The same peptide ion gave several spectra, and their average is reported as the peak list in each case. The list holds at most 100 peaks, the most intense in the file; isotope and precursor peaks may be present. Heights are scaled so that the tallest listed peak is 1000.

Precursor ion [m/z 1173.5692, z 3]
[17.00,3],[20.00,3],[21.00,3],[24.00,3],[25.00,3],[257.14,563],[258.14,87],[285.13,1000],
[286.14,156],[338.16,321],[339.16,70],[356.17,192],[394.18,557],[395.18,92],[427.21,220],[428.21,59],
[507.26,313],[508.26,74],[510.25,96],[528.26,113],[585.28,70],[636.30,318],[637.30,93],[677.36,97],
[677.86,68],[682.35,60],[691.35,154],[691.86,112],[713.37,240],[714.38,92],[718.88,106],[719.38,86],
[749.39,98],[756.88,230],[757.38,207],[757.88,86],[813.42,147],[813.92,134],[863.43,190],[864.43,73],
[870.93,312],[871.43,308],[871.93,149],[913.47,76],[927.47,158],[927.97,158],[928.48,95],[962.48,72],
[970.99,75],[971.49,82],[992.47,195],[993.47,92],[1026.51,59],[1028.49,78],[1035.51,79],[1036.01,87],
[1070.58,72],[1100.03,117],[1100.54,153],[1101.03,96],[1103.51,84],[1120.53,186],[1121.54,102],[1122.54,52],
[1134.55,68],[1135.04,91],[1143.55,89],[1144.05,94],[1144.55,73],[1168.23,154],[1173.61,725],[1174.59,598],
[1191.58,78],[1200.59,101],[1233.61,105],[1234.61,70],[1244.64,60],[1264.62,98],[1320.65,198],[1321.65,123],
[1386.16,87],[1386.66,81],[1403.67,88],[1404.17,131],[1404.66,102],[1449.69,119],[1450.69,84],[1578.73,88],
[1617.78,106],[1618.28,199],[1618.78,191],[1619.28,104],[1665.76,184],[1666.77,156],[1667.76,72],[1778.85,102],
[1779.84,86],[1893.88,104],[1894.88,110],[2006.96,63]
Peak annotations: 394.18: y3, 507.26: y4, 636.30: y5, 749.39: y6, 863.43: y7, 992.47: y8, 1120.53: y9, 1233.61: y10, 1320.65: y11, 1449.69: y12, 1578.73: y13, 1665.76: y14, 1778.85: y15, 1893.88: y16, 2006.96: y17, 1403.67: y24 2+, 1617.78: y29 2+, 285.13: b2, 356.17: b3, 427.21: b4, 528.26: b5, 585.28: b6, 713.37: b7, 1070.58: b10, 1244.64: b12, 691.35: b13 2+, 756.88: b14 2+, 813.42: b15 2+, 870.93: b16 2+, 927.47: b17 2+, 970.99: b18 2+, 1035.51: b19 2+, 1100.03: b20 2+, 1143.55: b21 2+, 1103.51: y9-NH3, 338.16: b3-H2O, 510.25: b5-H2O, 682.35: b13-H2O 2+, 962.48: b18-NH3 2+, 1026.51: b19-H2O 2+, 1134.55: b21-H2O 2+, 1191.58: b22-NH3 2+, 257.14: a2, 258.14: a2 M+1, 286.14: b2 M+1, 339.16: b3-H2O M+1, 395.18: y3 M+1, 428.21: b4 M+1, 508.26: y4 M+1, 637.30: y5 M+1, 691.86: b13 2+ M+1, 714.38: b7 M+1, 757.38: b14 2+ M+1, 757.88: b14 2+ M+2, 813.92: b15 2+ M+1, 864.43: y7 M+1, 871.43: b16 2+ M+1, 871.93: b16 2+ M+2, 927.97: b17 2+ M+1, 928.48: b17 2+ M+2, 971.49: b18 2+ M+1, 993.47: y8 M+1, 1036.01: b19 2+ M+1, 1100.54: b20 2+ M+1, 1101.03: b20 2+ M+2, 1121.54: y9 M+1, 1122.54: y9 M+2, 1135.04: b21-H2O 2+ M+1, 1144.05: b21 2+ M+1, 1144.55: b21 2+ M+2, 1234.61: y10 M+1, 1321.65: y11 M+1, 1404.17: y24 2+ M+1, 1404.66: y24 2+ M+2, 1450.69: y12 M+1, 1618.28: y29 2+ M+1, 1618.78: y29 2+ M+2, 1619.28: y29 2+ M+3, 1666.77: y14 M+1, 1667.76: y14 M+2, 1779.84: y15 M+1, 1894.88: y16 M+1
Candidate sequences:
- HFAATGKPLFSSHMIDLSEESLQENIEIC(+57.02)SK (prob. 99%)
PTMs: carbamidomethylation on C29 | Monoisotopic mass: 3517.6858 Da | Backbone bonds with an ion: 24 of 30 | Protein match: Fructose-bisphosphate aldolase class 2 (fbaA, P0AB71) | Position in protein: 130-160 | Species: Escherichia coli

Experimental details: Sample organism: Escherichia coli. Fragmentation: HCD.